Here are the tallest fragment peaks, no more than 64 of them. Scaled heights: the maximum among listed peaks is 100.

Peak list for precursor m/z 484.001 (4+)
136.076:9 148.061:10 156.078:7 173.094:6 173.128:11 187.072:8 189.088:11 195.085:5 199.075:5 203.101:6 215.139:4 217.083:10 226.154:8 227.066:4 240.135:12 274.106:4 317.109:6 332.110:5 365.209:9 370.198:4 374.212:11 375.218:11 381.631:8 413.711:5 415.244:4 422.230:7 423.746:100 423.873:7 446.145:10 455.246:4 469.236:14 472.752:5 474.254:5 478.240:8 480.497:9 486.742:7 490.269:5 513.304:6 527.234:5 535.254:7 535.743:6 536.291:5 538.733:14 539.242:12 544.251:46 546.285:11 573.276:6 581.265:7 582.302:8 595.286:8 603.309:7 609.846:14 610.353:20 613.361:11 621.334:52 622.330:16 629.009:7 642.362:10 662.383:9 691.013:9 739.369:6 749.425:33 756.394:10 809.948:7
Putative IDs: {"KREVENSEDPKFREAV": 0.99}
Elemental formula: C82H133N25O29
Matched intensity: 49%
Bond coverage: 8 of 15
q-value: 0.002
Taxon: Homo sapiens
Observed mass: 1931.975 Da
Order taken from the database: K1-V4, S7-E8, F12-E14, A15-V16
Ion assignments: internal SE-28 189.088, internal SE 217.083, internal PK 226.154, internal SED 332.110, b6-17^2+ 370.198, y6^2+ 375.218, b7-17^2+ 413.711, y7^2+ 423.746, y8-17^2+ 472.752, b8^2+ 486.742, b4 513.304, b9-18^2+ 535.254, b9-17^2+ 535.743, b9^2+ 544.251, b14^3+ 582.302, y5 621.334, b5 642.362, b6-17 739.369, y6 749.425, b6 756.394

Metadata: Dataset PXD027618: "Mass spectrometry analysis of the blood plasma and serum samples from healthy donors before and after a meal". Material from Homo sapiens was analysed. Healthy donors gave serum before a meal and 3, 5, 7 and 9 h after a meal to follow how microbiota-derived (non-human) peptides in the bloodstream change over time after food intake. Serum peptidomes were searched against a combined human and human-microbiota protein database. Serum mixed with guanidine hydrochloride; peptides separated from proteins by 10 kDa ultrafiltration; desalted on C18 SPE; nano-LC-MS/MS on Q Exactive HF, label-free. Sample details: material: blood serum; clinical group: healthy; extract: endogenous peptides (below 10 kDa ultrafiltrate, C18 desalted). No protease was added before measurement. Which instrument? Q Exactive HF.